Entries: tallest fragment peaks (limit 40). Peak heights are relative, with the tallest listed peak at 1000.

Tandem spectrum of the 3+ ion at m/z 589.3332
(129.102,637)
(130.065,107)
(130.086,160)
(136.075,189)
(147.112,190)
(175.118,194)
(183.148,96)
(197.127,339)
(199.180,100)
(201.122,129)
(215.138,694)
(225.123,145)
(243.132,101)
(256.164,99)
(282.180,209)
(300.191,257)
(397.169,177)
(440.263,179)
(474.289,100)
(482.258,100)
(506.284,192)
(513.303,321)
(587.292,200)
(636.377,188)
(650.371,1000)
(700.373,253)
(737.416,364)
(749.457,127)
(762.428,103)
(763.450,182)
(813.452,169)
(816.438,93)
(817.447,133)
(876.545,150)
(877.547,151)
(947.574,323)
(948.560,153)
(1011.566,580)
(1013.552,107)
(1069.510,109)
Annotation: 147.11: y(1), 440.26: y(4), 587.29: y(5), 700.37: y(6), 813.45: y(7), 1011.57: y(9), 506.28: y(9)^2+, 762.43: y(14)^2+, 243.13: b(2), 129.10: y(1)-18, 130.09: y(1)-17, 636.38: y(6)-64, 749.46: y(7)-64, 225.12: b(2)-18, 397.17: b(4)-18, 737.42: b(7)-18, 215.14: a(2)
Putative peptide: ELGDIKVPTLIM[Oxidation]HGVK (confidence 90%)
Modifications: oxidation on M12 | Share of listed intensity explained: 49% | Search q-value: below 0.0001 | Protein match: Hydrolase (BATR1942_03085, A0ABN3Z6U3) | Species: Bacillus atrophaeus | Observed mass: 1764.978 Da

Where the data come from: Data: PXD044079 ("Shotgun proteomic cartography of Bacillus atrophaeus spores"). Derived from Bacillus atrophaeus ATCC 9372. Experimental condition: strain: ATCC 9372; material: spores; extract: SDS-PAGE single band, trypsin digest. Digestion enzyme: trypsin. Instrument used: Q Exactive HF.